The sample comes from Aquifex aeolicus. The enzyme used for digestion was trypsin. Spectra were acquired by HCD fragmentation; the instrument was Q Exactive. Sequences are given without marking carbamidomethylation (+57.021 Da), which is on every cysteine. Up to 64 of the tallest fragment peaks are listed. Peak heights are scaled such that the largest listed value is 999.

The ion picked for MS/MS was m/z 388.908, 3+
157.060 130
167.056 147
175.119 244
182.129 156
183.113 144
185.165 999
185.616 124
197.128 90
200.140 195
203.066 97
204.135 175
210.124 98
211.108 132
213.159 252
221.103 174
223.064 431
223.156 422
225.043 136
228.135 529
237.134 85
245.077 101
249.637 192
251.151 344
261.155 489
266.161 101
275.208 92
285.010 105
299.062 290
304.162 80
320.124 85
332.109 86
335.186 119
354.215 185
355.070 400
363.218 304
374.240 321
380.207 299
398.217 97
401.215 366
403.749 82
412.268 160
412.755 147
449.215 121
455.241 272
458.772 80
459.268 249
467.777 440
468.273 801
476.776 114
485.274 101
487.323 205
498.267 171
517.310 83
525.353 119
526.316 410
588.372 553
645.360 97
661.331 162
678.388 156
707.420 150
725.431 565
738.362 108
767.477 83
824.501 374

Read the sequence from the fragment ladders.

For the precursor at m/z 388.908 in charge state 3+, the neutral mass is 1163.702 Da.

y-ion ladder, read starting at the C-terminus, from H2O plus a proton (19.018):
y2 204.135: +185.117 = tentatively G + K, order unknown
y3 261.155: +57.020 = G
y4 374.240: +113.085 = L/I
y5 487.323: +113.083 = L/I
y6 588.372: +101.049 = T
y7 725.431: +137.059 = H
y8 824.501: +99.070 = V
The gap from the last y ion to the whole peptide (MH+) is 340.21, which corresponds to residues left unassigned

Beginning at a proton (1.007), read the b ions from the N-terminus:
b2 213.159: +212.152 = tentatively L/I + V, order unknown
b 678.388: +465.229 = residues left unassigned

Across the two ladders, b 213.159 to the complement of y 824.501: 128.06 = Q

Putting the steps together: [212.152 Da]QVHTLLG[185.117 Da]. This is not a full sequence. L is written for L/I.

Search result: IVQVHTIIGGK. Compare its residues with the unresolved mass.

- IV: calculated 212.152, observed 212.152
- GK: calculated 185.116, observed 185.117
Calculated mass 1163.703 Da; observed 1163.702 Da.

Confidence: 99%
Explained peaks: a2 at 185.165, internal VQ-CO at 200.140, y2 at 204.135, b2 at 213.159, internal VQ at 228.135, internal VH at 237.134, y3 at 261.155, y7-H2O 2+ at 354.215, y7 2+ at 363.218, y4 at 374.240, y8-H2O 2+ at 403.749, y8 2+ at 412.755, y9-H2O 2+ at 467.777, y9-NH3 2+ at 468.273, y9 2+ at 476.776, y5 at 487.323, y10-H2O 2+ at 517.310, y10 2+ at 526.316, y6 at 588.372, b6 at 678.388, y7-H2O at 707.420, y7 at 725.431, y8 at 824.501
Probable co-eluting peptide: HIFGESDELIHKK [z=4] - b2 at 251.151, y2 at 275.208, b3 at 398.217, y3 at 412.268, b4 at 455.241, y4 at 525.353, y6 at 767.477